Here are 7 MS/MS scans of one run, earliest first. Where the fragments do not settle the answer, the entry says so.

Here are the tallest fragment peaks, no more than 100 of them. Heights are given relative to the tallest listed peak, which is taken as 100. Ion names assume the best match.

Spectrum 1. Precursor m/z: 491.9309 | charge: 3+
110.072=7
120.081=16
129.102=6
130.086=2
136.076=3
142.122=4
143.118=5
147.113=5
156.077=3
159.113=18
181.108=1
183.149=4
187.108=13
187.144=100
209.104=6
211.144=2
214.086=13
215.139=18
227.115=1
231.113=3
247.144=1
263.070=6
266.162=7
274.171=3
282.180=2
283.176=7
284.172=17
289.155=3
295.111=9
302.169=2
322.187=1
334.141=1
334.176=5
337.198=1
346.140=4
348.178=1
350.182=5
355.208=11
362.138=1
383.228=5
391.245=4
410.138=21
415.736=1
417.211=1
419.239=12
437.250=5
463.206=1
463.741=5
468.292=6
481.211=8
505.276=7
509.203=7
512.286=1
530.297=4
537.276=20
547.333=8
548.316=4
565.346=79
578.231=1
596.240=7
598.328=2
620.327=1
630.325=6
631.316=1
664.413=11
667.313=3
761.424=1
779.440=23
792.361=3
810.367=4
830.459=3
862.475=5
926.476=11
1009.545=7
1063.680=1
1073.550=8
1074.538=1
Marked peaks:
| m/z | ion |
|---|---|
| 147.113 | y1+ +K |
| 284.172 | y2+ +H |
| 355.208 | y3+ +A |
| 468.292 | y4+ +L |
| 565.346 | y5+ +P |
| 283.176 | y5++ |
| 664.413 | y6+ +V |
| 779.440 | y7+ +D |
| 926.476 | y8+ +M[Oxidation] |
| 463.741 | y8++ |
| 1073.550 | y9+ +F |
| 537.276 | y9++ |
| 630.325 | y11++ +SV |
| 215.139 | b2+ +TL |
| 302.169 | b3+ +S |
| 810.367 | b7+ |
| 129.102 | y1-H2O+ |
| 130.086 | y1-NH3+ |
| 266.162 | y2-H2O+ |
| 337.198 | y3-H2O+ |
| 761.424 | y7-H2O+ |
| 862.475 | y8-CH4SO+ |
| 1009.545 | y9-CH4SO+ |
| 505.276 | y9-CH4SO++ |
| 598.328 | y11-CH4SO++ |
| 383.228 | b4-H2O+ |
| 530.297 | b5-H2O+ |
| 792.361 | b7-H2O+ |
| 187.144 | a2+ |
| 159.113 | int. SV-CO |
| 181.108 | int. AH-CO |
| 183.149 | int. PL-CO |
| 187.108 | int. SV |
| 209.104 | int. AH |
| 211.144 | int. PL |
| 247.144 | int. VF |
| 263.070 | int. M[Oxidation]D |
| 282.180 | int. PLA |
| 295.111 | int. FM[Oxidation] |
| 322.187 | int. LAH |
| 334.176 | int. SVF |
| 362.138 | int. M[Oxidation]DV |
| 410.138 | int. FM[Oxidation]D |
| 419.239 | int. PLAH |
| 481.211 | int. SVFM[Oxidation] |
| 509.203 | int. VFM[Oxidation]D |
| 110.072 | Imm-H |
| 120.081 | Imm-F |
Possible sequences:
- TLSVFM[Oxidation]DVPLAHK (99%)
Elemental formula: C67H108N16O19S | Calculated monoisotopic mass: 1472.7697 Da | Neutral mass: 1472.771 Da

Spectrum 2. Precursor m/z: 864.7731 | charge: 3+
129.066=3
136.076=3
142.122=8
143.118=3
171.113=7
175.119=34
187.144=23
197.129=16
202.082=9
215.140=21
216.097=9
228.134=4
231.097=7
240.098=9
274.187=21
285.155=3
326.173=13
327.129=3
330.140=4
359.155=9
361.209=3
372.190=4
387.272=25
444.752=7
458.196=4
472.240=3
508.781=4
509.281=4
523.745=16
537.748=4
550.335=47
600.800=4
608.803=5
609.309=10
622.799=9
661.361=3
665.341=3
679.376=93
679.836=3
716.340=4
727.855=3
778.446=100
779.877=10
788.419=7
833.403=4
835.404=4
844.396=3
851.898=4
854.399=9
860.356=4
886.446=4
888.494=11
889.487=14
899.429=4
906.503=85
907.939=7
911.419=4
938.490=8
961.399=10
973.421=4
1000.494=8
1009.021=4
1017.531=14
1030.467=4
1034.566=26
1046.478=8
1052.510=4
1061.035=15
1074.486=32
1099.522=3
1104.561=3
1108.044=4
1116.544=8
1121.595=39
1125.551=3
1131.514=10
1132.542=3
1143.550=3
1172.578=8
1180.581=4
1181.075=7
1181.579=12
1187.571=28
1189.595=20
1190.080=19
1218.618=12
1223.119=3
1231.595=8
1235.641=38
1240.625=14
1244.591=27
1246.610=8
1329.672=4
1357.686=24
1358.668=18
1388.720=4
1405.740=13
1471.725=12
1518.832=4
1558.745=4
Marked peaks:
| m/z | ion |
|---|---|
| 175.119 | y1+ +R |
| 274.187 | y2+ +V |
| 387.272 | y3+ +L |
| 550.335 | y4+ +Y |
| 679.376 | y5+ +E |
| 778.446 | y6+ +V |
| 906.503 | y7+ +Q |
| 1034.566 | y8+ +Q |
| 1121.595 | y9+ +S |
| 1235.641 | y10+ +N |
| 1405.740 | y12+ +GL |
| 1518.832 | y13+ +L |
| 938.490 | y16++ +HGY |
| 1017.531 | y18++ +GT |
| 1061.035 | y19++ +S |
| 1189.595 | y21++ +EQ |
| 215.140 | b2+ +IT |
| 472.240 | b4+ +EQ |
| 854.399 | b8+ |
| 911.419 | b9+ +G |
| 1074.486 | b10+ +Y |
| 537.748 | b10++ |
| 1187.571 | b11+ +L |
| 1244.591 | b12+ +G |
| 622.799 | b12++ |
| 1357.686 | b13+ +L |
| 1471.725 | b14+ +N |
| 1558.745 | b15+ +S |
| 779.877 | b15++ |
| 907.939 | b17++ +QQ |
| 661.361 | y5-H2O+ |
| 888.494 | y7-H2O+ |
| 889.487 | y7-NH3+ |
| 444.752 | y7-H2O++ |
| 508.781 | y8-H2O++ |
| 1104.561 | y9-NH3+ |
| 1218.618 | y10-NH3+ |
| 609.309 | y10-H2O++ |
| 1388.720 | y12-NH3+ |
| 1009.021 | y18-NH3++ |
| 1116.544 | y20-NH3++ |
| 1180.581 | y21-H2O++ |
| 1181.075 | y21-NH3++ |
| 1231.595 | y22-NH3++ |
| 197.129 | b2-H2O+ |
| 326.173 | b3-H2O+ |
| 727.855 | b14-NH3++ |
| 835.404 | b16-NH3++ |
| 899.429 | b17-NH3++ |
| 187.144 | a2+ |
| 1329.672 | a13+ |
| 143.118 | int. LG-CO |
| 171.113 | int. LG |
| 202.082 | int. NS |
| 216.097 | int. QS |
| 228.134 | int. LN |
| 231.097 | int. TE |
| 285.155 | int. GLN |
| 330.140 | int. NSQ |
| 359.155 | int. TEQ |
| 372.190 | int. GLNS |
| 458.196 | int. NSQQ |
| 136.076 | Imm-Y |
| 509.281 | y8-H2O++ isotope |
| 1181.579 | y21-NH3++ isotope |
Possible sequences:
- ITEQSGTHGYLGLNSQQVEYLVR (99%)
Elemental formula: C113H178N32O38 | Calculated monoisotopic mass: 2591.2980 Da | Neutral mass: 2591.297 Da

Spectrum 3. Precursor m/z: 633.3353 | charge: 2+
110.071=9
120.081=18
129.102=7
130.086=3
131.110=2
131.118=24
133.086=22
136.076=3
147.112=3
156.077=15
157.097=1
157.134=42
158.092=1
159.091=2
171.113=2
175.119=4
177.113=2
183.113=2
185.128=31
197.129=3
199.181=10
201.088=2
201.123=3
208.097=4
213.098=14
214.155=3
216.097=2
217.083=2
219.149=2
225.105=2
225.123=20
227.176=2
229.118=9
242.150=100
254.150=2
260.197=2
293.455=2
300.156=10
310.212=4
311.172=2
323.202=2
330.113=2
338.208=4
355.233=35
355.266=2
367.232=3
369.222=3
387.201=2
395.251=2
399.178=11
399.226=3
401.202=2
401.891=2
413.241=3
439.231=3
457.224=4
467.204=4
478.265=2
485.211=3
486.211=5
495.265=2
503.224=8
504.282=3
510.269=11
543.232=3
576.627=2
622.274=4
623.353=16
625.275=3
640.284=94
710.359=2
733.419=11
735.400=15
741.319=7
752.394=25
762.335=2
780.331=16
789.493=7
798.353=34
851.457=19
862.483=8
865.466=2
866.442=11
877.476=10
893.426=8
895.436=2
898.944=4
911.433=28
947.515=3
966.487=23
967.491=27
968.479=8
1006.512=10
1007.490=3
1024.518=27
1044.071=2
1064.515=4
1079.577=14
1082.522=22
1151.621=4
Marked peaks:
| m/z | ion |
|---|---|
| 156.077 | y1+ +H |
| 213.098 | y2+ +G |
| 399.178 | y3+ +W |
| 486.211 | y4+ +S |
| 543.232 | y5+ +G |
| 640.284 | y6+ +P |
| 798.353 | y8+ +GT |
| 911.433 | y9+ +L |
| 1024.518 | y10+ +L |
| 242.150 | b2+ +LQ |
| 355.233 | b3+ +L |
| 622.274 | y6-H2O+ |
| 893.426 | y9-H2O+ |
| 1006.512 | y10-H2O+ |
| 225.123 | b2-NH3+ |
| 338.208 | b3-NH3+ |
| 214.155 | a2+ |
| 171.113 | int. LG |
| 199.181 | int. LL-CO |
| 227.176 | int. LL |
| 485.211 | int. PGSWG |
| 110.071 | Imm-H |
| 159.091 | Imm-W |
Possible sequences:
- LQLLGTPGSWGH (99%)
Elemental formula: C58H88N16O16 | Calculated monoisotopic mass: 1264.6564 Da | Neutral mass: 1264.656 Da

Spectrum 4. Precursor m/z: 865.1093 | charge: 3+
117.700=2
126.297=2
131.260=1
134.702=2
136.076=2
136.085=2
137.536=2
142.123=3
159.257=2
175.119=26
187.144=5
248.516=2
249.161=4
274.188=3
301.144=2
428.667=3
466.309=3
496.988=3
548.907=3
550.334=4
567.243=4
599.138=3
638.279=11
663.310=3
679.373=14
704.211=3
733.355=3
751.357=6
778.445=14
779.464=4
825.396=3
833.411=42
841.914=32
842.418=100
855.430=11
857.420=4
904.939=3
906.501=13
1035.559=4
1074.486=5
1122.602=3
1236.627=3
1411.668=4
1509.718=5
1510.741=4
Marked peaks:
| m/z | ion |
|---|---|
| 175.119 | y1+ +R |
| 274.188 | y2+ +V |
| 550.334 | y4+ +YL |
| 679.373 | y5+ +E |
| 778.445 | y6+ +V |
| 906.501 | y7+ +Q |
| 1074.486 | b10+ |
| 187.144 | a2+ |
| 136.076 | Imm-Y |
Possible sequences:
- ITEQSGTHGYLGLNSQQVEYLVR picked at isotope +1 (80%)
- ITEQSGTHGYLGLNSQ[Deamidated]QVEYLVR (5%)
Neutral mass: 2592.306 Da (M+1 peak)

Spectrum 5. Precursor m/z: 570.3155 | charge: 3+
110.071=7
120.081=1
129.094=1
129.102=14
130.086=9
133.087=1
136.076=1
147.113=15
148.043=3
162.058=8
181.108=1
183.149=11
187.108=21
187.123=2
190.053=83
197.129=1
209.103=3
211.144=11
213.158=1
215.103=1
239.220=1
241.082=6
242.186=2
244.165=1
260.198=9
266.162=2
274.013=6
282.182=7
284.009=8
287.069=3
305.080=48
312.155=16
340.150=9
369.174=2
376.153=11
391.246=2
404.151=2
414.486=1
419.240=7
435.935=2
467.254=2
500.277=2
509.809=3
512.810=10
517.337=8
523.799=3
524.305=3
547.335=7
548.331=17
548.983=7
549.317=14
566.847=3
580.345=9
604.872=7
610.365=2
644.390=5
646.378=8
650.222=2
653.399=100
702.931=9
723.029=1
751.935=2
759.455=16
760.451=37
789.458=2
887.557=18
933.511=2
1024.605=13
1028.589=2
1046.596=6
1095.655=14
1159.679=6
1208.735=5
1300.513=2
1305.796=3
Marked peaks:
| m/z | ion |
|---|---|
| 147.113 | y1+ +K |
| 260.198 | y2+ +L |
| 517.337 | y5+ +GSL |
| 646.378 | y6+ +E |
| 759.455 | y7+ +L |
| 887.557 | y8+ +K |
| 1024.605 | y9+ +H |
| 512.810 | y9++ |
| 1095.655 | y10+ +A |
| 548.331 | y10++ |
| 1208.735 | y11+ +L |
| 604.872 | y11++ |
| 1305.796 | y12+ +P |
| 653.399 | y12++ |
| 435.935 | y12+++ |
| 702.931 | y13++ +V |
| 760.451 | y14++ +D |
| 190.053 | b1+ +[Acetyl]-M[Oxidation] |
| 305.080 | b2+ +D |
| 404.151 | b3+ +V |
| 129.102 | y1-H2O+ |
| 130.086 | y1-NH3+ |
| 242.186 | y2-H2O+ |
| 644.390 | y12-H2O++ |
| 751.935 | y14-NH3++ |
| 241.082 | b2-CH4SO+ |
| 287.069 | b2-H2O+ |
| 340.150 | b3-CH4SO+ |
| 162.058 | a1+ |
| 376.153 | a3+ |
| 548.983 | prec-CH4SO+++ |
| 181.108 | int. AH-CO |
| 183.149 | int. PL-CO |
| 187.108 | int. DV-CO |
| 197.129 | int. VP |
| 209.103 | int. AH |
| 211.144 | int. PL |
| 215.103 | int. DV |
| 266.162 | int. HK |
| 282.182 | int. PLA |
| 312.155 | int. DVP |
| 419.240 | int. PLAH |
| 547.335 | int. PLAHK |
| 110.071 | Imm-H |
Possible sequences:
- [Acetyl]-M[Oxidation]DVPLAHKLEGSLLK (99%)
Elemental formula: C76H129N19O23S | Calculated monoisotopic mass: 1707.9229 Da | Neutral mass: 1707.925 Da

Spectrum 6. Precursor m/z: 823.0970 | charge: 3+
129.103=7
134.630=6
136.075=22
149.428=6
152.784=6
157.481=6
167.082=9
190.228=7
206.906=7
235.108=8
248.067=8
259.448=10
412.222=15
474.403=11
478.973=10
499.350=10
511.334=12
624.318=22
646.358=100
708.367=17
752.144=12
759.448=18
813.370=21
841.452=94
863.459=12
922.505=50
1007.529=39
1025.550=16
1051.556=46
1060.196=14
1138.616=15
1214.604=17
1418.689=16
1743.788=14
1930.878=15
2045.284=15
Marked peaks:
| m/z | ion |
|---|---|
| 646.358 | y6+ |
| 759.448 | y7+ +L |
| 922.505 | y8+ +Y |
| 1051.556 | y9+ +E |
| 1214.604 | y10+ +Y |
| 511.334 | b4+ |
| 841.452 | b7+ +SQD |
| 1025.550 | b9+ +PS |
| 1138.616 | b10+ +L |
| 708.367 | b12++ +NY |
| 129.103 | y1-H2O+ |
| 412.222 | b7-H2O++ |
| 1007.529 | b9-H2O+ |
| 136.075 | Imm-Y |
Possible sequences:
- RLQISQDPSLNYEYLPTMGLK picked at isotope +1 (90%)
Elemental formula: C110H176N28O34S | Calculated monoisotopic mass: 2465.2624 Da | Neutral mass: 2466.269 Da (M+1 peak)

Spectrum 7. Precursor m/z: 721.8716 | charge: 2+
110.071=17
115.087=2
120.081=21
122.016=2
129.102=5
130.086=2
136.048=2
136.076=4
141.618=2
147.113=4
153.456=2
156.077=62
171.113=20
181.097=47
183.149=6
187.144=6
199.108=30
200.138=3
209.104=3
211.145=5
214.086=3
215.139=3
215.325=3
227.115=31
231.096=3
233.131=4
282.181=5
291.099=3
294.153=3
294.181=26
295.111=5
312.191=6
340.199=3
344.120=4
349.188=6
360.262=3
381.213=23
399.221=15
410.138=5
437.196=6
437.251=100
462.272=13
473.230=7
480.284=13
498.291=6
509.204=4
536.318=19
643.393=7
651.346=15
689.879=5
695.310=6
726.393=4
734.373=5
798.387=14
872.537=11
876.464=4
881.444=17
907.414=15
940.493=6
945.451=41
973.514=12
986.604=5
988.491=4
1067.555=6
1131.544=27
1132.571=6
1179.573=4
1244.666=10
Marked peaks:
| m/z | ion |
|---|---|
| 156.077 | y1+ +H |
| 227.115 | y2+ +A |
| 340.199 | y3+ +L |
| 437.251 | y4+ +P |
| 536.318 | y5+ +V |
| 651.346 | y6+ +D |
| 798.387 | y7+ +M[Oxidation] |
| 945.451 | y8+ +F |
| 473.230 | y8++ |
| 1131.544 | y10+ +SV |
| 199.108 | b2+ +PT |
| 312.191 | b3+ +L |
| 399.221 | b4+ +S |
| 498.291 | b5+ +V |
| 907.414 | b8+ +FM[Oxidation]D |
| 209.104 | y2-H2O+ |
| 1067.555 | y10-CH4SO+ |
| 181.097 | b2-H2O+ |
| 294.181 | b3-H2O+ |
| 381.213 | b4-H2O+ |
| 480.284 | b5-H2O+ |
| 988.491 | b9-H2O+ |
| 171.113 | a2+ |
| 183.149 | int. PL-CO |
| 187.144 | int. TL-CO |
| 211.145 | int. PL |
| 215.139 | int. TL |
| 282.181 | int. PLA |
| 295.111 | int. FM[Oxidation] |
| 410.138 | int. FM[Oxidation]D |
| 509.204 | int. VFM[Oxidation]D |
| 110.071 | Imm-H |
| 120.081 | Imm-F |
Possible sequences:
- PTLSVFM[Oxidation]DVPLAH (99%)
Elemental formula: C66H103N15O19S | Calculated monoisotopic mass: 1441.7275 Da | Neutral mass: 1441.729 Da

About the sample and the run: This sample is of Homo sapiens origin. The fragments were produced by HCD.